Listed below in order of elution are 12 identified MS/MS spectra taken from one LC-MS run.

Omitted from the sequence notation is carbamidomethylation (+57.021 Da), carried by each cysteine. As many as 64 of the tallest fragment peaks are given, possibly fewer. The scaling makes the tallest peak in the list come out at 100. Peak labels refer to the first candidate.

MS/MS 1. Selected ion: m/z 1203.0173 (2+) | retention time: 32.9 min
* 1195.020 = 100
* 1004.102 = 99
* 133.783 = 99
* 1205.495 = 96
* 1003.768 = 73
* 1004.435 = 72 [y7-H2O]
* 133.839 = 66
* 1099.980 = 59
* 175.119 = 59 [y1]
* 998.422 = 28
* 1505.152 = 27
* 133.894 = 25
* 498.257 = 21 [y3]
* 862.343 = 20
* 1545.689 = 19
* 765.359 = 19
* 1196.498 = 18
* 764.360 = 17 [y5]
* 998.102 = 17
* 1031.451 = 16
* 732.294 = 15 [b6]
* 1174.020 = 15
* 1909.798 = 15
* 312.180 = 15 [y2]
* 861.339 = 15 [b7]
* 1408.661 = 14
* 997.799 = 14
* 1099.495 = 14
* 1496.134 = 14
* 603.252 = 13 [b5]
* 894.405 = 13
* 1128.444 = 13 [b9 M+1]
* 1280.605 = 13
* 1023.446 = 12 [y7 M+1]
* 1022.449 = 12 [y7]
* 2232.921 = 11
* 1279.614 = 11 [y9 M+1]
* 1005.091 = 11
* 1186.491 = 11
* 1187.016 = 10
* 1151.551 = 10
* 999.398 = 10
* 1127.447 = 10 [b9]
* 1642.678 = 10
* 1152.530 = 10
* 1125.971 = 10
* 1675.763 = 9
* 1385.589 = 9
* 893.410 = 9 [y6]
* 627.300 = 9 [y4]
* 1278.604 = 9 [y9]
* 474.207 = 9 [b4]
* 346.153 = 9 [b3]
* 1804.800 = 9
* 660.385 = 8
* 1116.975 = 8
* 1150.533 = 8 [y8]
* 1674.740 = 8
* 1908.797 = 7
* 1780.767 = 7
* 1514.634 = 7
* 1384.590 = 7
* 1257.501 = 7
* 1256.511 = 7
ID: (-17.03)-QPHQEEEHEQKEEHEWHR, probability 99%
Precursor error: -0.7 ppm
Backbone bonds with an ion: 14 of 17
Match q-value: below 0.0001
Observed mass: 2404.020 Da
Order taken from the database: Q1-H3, H8-E9

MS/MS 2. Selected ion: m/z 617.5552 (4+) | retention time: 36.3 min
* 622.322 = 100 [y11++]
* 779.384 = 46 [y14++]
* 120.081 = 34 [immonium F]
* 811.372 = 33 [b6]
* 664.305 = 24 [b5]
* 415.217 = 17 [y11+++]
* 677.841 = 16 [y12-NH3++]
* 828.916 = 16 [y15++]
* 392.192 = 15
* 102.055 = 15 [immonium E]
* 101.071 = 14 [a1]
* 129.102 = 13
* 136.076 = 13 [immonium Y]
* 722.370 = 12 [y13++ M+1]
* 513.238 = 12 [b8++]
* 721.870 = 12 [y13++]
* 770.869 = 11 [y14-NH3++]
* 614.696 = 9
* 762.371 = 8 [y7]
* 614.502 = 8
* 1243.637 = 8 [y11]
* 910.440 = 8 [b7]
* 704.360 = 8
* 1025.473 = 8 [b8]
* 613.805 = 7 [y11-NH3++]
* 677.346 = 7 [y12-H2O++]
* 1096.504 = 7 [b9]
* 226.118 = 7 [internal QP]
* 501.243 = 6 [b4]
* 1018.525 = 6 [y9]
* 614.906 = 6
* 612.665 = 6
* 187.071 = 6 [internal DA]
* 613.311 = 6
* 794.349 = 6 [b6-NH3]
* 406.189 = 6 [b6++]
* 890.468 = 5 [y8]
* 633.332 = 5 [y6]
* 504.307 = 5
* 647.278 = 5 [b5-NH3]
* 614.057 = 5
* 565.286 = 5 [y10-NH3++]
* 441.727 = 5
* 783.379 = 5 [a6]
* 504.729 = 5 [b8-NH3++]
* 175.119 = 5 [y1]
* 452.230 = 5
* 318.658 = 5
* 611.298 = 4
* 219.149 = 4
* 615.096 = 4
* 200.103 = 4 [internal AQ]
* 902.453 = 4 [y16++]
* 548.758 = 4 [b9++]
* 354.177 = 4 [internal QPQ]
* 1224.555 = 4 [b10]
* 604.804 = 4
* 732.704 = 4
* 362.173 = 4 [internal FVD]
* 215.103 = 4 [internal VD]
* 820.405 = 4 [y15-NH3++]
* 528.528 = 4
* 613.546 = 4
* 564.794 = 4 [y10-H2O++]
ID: QRESYFVDAQPQQKEEGSKGR, probability 99%
Precursor error: +1.2 ppm
Backbone bonds with an ion: 12 of 20
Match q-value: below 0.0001
Observed mass: 2466.192 Da
Order taken from the database: Q1-S4, P11-Q12, E16-G20

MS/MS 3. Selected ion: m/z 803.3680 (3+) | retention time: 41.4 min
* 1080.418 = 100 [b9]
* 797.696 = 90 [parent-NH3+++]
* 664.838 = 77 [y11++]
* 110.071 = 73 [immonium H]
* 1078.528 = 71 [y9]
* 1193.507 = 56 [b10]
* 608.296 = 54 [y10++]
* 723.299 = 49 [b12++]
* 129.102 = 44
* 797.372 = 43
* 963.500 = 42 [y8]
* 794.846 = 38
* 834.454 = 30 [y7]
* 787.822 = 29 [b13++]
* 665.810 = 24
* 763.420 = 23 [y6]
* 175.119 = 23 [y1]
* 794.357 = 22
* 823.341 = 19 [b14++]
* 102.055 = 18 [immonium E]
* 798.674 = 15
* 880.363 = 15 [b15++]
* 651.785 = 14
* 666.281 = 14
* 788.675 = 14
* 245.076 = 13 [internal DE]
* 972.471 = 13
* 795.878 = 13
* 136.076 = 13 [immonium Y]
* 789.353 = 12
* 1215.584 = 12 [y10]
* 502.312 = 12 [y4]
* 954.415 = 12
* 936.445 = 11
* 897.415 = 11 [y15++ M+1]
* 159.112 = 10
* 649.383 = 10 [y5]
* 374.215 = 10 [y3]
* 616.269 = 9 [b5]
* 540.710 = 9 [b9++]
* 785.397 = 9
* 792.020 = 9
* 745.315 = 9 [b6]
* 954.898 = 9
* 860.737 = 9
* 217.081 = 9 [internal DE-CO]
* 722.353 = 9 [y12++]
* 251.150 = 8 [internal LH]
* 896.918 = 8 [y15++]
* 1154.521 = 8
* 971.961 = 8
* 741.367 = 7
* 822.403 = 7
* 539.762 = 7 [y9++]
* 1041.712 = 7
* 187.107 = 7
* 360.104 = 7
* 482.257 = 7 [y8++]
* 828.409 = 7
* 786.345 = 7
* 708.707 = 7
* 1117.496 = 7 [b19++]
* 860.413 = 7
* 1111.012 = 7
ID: TNERDEGYDLHDEANFKQAR, probability 99%
Precursor error: +1.4 ppm
Backbone bonds with an ion: 13 of 19
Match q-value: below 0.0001
Observed mass: 2407.082 Da
Order taken from the database: T1-D5, G7-Y8, Q18-A19

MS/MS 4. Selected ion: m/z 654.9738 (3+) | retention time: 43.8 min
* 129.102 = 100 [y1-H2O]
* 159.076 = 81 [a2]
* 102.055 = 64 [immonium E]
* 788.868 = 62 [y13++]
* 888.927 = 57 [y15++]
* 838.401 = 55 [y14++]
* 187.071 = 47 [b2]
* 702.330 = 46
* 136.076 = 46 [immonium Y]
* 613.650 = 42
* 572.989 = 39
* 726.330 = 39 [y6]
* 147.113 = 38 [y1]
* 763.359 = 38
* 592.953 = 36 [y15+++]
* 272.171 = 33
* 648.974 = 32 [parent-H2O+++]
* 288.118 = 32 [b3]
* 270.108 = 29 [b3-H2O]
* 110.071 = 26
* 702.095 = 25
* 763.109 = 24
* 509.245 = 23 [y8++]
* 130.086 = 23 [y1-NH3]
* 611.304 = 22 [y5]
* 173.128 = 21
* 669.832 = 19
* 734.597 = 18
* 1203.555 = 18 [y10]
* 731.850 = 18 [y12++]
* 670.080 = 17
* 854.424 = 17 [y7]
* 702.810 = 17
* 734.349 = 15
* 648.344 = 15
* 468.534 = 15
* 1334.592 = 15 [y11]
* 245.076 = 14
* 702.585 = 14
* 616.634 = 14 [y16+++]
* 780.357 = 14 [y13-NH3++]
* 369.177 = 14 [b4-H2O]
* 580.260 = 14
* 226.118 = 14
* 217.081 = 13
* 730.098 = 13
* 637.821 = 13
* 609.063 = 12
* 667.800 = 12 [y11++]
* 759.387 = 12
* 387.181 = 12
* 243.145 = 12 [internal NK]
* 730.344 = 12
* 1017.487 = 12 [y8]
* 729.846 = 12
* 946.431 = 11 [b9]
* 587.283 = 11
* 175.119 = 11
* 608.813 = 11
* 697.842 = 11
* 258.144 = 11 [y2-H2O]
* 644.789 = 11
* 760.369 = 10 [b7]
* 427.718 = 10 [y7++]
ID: DATVNKMGEYKDYTAEK, probability 99%
Precursor error: -2.3 ppm
Backbone bonds with an ion: 12 of 16
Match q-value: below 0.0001
Observed mass: 1961.900 Da
Order taken from the database: G8-E9, Y13-E16

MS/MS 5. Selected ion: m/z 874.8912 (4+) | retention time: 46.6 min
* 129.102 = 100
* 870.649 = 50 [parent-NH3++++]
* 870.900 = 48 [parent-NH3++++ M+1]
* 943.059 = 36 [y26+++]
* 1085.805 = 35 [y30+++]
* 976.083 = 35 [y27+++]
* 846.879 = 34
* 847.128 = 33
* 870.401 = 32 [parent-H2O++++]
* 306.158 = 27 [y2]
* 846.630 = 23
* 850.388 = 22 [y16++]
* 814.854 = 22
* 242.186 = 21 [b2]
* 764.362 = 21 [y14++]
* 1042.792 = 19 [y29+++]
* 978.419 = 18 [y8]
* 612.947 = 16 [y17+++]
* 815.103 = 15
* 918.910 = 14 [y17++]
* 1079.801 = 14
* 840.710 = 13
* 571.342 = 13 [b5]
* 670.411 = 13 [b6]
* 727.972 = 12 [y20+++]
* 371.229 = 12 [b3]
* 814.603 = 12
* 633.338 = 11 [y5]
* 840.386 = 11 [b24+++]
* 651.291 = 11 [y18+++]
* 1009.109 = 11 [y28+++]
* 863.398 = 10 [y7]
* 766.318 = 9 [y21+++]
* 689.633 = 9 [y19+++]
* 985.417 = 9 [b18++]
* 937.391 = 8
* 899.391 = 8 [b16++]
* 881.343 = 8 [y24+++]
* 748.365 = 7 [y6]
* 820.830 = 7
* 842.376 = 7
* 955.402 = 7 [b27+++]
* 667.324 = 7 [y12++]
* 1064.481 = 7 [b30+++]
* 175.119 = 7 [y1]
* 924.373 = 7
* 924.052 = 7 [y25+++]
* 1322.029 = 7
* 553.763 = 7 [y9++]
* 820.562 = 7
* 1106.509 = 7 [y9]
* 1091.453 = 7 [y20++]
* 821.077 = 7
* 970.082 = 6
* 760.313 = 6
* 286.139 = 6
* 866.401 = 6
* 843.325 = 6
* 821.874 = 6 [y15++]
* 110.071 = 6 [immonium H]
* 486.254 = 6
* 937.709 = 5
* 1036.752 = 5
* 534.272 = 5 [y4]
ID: IKETVVGKDDDDDDDHGDGHGGLKDDDVVEMR, probability 99%
Precursor error: +0.7 ppm
Backbone bonds with an ion: 24 of 31
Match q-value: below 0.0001
Observed mass: 3495.536 Da
Order taken from the database: I1-K2, G19-H20, G21-L23, V29-E30

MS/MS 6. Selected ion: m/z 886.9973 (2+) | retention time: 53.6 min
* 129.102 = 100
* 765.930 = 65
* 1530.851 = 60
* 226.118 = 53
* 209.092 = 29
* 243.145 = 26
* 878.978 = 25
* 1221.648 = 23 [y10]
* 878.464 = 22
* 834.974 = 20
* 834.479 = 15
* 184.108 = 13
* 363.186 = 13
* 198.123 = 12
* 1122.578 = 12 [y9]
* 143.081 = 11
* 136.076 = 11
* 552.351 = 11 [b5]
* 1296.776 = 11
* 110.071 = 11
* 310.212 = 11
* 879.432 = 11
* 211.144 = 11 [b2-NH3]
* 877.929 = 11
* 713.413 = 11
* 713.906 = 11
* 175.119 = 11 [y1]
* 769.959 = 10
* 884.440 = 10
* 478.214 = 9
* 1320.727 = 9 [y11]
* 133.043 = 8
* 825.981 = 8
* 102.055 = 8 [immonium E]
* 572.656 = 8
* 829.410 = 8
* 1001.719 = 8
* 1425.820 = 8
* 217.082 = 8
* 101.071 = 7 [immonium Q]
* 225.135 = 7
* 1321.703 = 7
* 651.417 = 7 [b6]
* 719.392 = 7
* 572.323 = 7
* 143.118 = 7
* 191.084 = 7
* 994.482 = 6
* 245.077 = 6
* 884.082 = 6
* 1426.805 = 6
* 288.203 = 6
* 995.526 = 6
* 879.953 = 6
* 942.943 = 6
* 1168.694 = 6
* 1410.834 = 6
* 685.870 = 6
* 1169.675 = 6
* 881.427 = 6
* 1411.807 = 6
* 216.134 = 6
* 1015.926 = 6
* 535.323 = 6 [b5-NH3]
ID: KVQPVVDFTVKLDER, probability 90%
Precursor error: -1.8 ppm
Backbone bonds with an ion: 4 of 14
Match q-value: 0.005
Observed mass: 1771.980 Da
Order taken from the database: K1-P4, D7-E14

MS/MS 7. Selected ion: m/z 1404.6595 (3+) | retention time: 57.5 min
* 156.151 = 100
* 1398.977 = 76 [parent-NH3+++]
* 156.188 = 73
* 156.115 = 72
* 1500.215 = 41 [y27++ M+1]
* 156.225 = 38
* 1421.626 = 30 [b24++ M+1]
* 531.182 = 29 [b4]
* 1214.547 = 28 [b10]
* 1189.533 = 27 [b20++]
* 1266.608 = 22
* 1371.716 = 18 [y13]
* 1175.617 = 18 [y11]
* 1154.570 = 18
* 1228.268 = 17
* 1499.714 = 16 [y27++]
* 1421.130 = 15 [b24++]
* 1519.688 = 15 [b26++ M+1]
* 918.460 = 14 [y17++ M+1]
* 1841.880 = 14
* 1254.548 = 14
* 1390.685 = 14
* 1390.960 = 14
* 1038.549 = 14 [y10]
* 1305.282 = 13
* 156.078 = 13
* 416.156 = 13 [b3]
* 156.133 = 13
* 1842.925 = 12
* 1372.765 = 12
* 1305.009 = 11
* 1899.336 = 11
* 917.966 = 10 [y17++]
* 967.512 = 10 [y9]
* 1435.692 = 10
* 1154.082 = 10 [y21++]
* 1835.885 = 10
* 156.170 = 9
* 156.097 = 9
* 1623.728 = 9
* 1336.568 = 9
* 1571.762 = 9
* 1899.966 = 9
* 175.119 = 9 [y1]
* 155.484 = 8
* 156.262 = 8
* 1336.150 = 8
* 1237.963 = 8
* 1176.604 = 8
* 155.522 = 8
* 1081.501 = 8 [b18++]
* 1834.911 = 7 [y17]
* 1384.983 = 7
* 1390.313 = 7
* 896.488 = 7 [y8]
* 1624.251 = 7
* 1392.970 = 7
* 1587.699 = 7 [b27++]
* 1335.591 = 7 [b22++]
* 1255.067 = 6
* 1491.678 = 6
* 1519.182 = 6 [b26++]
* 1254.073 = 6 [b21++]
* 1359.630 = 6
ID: HYDDQGRKVDEYGNVEKQTDEYGNPVHAASVTYVATR, probability 90%
Precursor error: -0.3 ppm
Backbone bonds with an ion: 14 of 36
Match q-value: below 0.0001
Observed mass: 4210.957 Da
Order taken from the database: H1-D3, Q5-D10, E11-E16, K17-Q18, T19-D20, G23-N24, P25-V26, S30-T36

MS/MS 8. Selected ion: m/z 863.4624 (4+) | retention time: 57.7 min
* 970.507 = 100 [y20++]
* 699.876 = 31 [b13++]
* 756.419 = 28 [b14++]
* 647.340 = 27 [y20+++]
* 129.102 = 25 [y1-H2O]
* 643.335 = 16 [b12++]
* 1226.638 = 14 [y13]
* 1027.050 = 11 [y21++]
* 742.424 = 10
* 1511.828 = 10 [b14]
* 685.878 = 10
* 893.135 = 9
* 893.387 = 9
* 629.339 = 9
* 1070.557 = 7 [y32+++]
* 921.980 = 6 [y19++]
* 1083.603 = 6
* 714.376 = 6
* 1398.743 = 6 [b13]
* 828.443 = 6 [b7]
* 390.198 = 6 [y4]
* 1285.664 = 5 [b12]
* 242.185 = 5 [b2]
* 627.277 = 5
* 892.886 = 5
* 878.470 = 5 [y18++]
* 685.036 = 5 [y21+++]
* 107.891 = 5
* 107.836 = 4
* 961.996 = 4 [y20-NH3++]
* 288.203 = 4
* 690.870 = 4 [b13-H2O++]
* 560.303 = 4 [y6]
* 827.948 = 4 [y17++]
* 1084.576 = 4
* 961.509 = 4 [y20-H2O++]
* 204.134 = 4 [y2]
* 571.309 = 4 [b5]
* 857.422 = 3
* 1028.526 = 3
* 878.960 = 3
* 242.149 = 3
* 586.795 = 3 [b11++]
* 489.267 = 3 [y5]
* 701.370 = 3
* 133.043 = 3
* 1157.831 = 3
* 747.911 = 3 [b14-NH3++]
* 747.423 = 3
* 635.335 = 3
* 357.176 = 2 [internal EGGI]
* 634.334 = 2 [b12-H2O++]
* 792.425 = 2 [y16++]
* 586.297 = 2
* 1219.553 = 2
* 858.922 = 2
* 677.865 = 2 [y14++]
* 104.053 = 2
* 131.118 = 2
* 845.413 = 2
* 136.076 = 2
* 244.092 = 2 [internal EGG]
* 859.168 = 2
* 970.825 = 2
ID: IKEAEEKTEGGILLPSTAQTKPQGGEVVAVGEGK, probability 99%
Precursor error: -1.4 ppm
Backbone bonds with an ion: 17 of 33
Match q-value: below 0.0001
Observed mass: 3449.820 Da
Order taken from the database: I1-K2, E3-E5, E6-K7, T8-G11, Q19-T20, P22-V28, G31-E32, G33-K34

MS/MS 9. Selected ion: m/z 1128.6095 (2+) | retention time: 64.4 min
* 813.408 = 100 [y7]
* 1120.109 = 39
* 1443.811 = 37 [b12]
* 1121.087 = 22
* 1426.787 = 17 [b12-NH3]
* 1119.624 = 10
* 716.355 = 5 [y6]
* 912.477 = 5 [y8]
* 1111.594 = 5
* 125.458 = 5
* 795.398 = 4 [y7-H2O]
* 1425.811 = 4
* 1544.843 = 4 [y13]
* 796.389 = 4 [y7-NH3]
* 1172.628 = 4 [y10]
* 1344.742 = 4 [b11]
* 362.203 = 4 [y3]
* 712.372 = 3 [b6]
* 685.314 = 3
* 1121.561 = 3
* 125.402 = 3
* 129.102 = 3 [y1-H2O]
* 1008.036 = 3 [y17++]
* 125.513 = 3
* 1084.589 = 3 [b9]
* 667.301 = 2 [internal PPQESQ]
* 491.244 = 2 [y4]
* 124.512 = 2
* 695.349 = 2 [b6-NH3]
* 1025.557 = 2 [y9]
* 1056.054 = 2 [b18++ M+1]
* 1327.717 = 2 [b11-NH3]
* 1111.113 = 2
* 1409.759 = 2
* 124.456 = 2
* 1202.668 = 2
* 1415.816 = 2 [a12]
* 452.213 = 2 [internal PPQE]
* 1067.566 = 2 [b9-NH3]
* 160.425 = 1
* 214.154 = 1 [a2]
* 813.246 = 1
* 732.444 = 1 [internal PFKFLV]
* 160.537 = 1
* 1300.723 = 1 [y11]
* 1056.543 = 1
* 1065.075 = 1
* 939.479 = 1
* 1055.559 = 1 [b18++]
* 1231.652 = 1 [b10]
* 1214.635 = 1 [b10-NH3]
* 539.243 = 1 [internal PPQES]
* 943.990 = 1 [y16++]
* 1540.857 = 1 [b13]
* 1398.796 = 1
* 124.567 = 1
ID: QIKNNNPFKFLVPPQESQK, probability 99%
Precursor error: -0.8 ppm
Backbone bonds with an ion: 12 of 18
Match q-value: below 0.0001
Observed mass: 2255.204 Da
Order taken from the database: Q1-I2, P7-F8, P14-Q15, S17-Q18

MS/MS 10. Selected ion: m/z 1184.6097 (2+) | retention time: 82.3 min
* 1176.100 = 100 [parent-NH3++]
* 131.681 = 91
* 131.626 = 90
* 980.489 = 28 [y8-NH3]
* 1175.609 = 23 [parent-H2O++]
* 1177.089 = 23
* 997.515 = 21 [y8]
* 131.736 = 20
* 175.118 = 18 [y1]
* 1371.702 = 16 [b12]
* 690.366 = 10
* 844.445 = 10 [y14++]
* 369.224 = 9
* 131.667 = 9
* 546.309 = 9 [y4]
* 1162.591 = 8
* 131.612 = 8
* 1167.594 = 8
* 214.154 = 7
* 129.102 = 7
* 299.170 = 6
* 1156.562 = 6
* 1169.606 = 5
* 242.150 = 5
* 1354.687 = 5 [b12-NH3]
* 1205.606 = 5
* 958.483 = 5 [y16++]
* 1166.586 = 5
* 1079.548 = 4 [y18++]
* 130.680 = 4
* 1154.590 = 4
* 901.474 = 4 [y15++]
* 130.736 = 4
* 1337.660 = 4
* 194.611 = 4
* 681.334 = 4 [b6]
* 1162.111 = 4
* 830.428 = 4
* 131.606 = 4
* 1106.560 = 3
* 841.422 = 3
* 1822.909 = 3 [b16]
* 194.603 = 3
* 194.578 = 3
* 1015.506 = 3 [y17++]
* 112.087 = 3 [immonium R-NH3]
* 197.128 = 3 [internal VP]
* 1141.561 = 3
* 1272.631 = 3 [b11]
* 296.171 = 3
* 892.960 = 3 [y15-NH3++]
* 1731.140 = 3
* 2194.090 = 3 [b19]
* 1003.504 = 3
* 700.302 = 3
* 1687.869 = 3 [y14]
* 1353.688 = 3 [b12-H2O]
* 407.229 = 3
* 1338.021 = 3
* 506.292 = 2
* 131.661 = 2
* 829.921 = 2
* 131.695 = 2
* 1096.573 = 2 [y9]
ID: (-17.03)-QVKNNNPFSFLVPPQESQRR, probability 90%
Precursor error: -1.5 ppm
Backbone bonds with an ion: 9 of 19
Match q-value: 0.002
Observed mass: 2367.205 Da
Order taken from the database: Q1-V2, P7-L11, P13-E16, S17-R19

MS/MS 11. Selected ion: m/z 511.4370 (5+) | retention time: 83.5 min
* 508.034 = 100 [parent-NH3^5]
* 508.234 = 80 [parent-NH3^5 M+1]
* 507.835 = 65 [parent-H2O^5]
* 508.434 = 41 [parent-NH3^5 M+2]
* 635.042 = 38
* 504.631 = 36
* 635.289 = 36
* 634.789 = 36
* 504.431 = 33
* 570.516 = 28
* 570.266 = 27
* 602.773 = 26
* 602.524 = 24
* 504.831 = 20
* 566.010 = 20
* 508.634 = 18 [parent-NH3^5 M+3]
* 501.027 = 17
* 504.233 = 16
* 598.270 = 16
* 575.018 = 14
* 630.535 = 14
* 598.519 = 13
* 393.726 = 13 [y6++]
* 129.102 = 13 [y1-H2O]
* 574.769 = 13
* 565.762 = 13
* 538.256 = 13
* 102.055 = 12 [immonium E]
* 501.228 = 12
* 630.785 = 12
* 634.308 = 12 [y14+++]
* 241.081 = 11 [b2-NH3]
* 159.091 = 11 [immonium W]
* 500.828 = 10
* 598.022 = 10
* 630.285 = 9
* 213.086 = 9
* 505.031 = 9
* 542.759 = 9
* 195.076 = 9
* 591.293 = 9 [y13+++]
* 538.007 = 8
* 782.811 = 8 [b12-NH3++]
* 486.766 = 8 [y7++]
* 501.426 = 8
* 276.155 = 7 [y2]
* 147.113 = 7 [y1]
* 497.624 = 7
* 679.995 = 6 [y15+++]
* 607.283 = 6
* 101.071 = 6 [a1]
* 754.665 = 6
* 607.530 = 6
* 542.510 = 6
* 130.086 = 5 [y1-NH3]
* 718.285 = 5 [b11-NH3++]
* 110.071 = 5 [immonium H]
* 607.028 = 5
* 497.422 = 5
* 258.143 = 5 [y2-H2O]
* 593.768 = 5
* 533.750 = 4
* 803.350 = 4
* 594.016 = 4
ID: QEEEHEQREEQEWPRKEEK, probability 90%
Precursor error: -1.6 ppm
Backbone bonds with an ion: 7 of 18
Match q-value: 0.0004
Observed mass: 2552.149 Da
Order taken from the database: Q1-E4, Q7-E12, P14-E17

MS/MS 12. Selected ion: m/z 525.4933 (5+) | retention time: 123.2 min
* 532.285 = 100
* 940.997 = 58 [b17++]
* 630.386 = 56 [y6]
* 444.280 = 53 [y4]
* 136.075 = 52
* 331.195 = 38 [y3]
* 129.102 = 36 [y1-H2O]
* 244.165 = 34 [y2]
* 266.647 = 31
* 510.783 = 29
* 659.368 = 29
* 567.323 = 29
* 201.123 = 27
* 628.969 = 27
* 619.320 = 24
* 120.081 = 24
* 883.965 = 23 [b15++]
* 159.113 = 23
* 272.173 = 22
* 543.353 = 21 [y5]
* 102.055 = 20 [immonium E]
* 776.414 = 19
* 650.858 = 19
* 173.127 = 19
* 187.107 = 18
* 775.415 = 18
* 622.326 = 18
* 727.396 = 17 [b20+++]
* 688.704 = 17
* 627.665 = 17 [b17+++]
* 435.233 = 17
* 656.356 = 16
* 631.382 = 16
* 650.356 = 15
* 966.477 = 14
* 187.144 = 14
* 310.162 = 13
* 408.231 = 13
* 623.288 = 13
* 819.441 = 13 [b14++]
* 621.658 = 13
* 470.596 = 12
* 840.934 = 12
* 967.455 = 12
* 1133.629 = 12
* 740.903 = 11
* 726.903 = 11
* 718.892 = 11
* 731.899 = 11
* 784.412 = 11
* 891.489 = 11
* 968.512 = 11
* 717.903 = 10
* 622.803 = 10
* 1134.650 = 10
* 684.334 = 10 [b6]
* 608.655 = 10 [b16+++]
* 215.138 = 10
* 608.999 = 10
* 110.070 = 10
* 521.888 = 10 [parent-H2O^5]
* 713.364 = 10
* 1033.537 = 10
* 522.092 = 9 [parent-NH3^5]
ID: LRSPDDERKQIVTVEGGLSVISPK, probability 90%
Precursor error: -1.5 ppm
Backbone bonds with an ion: 10 of 23
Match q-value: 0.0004
Observed mass: 2622.430 Da
Order taken from the database: L1-D6, E7-V14, P23-K24

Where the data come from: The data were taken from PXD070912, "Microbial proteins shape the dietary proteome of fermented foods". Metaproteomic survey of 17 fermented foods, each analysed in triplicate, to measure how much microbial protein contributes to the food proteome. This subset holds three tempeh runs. Recorded for this sample: material: tempeh; extract: SDS lysate, S-Trap tryptic peptides. Protease used: trypsin. Setup: Orbitrap Exploris 480, HCD.